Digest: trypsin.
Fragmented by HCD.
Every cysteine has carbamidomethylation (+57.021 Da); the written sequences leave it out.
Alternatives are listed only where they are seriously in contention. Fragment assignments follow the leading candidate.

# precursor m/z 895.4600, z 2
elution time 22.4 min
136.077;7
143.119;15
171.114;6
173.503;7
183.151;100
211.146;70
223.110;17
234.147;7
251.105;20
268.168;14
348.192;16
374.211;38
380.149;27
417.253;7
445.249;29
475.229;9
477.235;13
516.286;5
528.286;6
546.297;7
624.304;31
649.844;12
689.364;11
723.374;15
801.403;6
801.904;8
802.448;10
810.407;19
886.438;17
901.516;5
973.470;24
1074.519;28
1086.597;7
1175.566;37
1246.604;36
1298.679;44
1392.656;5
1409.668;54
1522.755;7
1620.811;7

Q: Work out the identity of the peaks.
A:
  234.147 y2
  348.192 y3
  477.235 y4
  624.304 y5
  723.374 y6
  886.438 y7
  973.470 y8
  1074.519 y9
  1175.566 y10
  1246.604 y11
  1409.668 y12
  1522.755 y13
  810.407 y14 2+
  171.114 b2
  268.168 b3
  1392.656 y12-NH3
  801.403 y14-H2O 2+
  143.119 a2
  183.151 PI-CO internal
  211.146 PI internal
  223.110 SY-CO internal
  251.105 SY internal
  374.211 PIY internal
  445.249 PIYA internal
  546.297 PIYAT internal
  136.077 imm Y
  801.904 y14-H2O 2+ isotope

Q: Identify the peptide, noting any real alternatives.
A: AVPIYATTSYVFENSK
Estimated confidence: confident
Alternative assignments: none in contention

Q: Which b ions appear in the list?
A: b2 and b3.

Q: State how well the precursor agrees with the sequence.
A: Since the calculated m/z is 895.4540, the error works out to +6.7 ppm.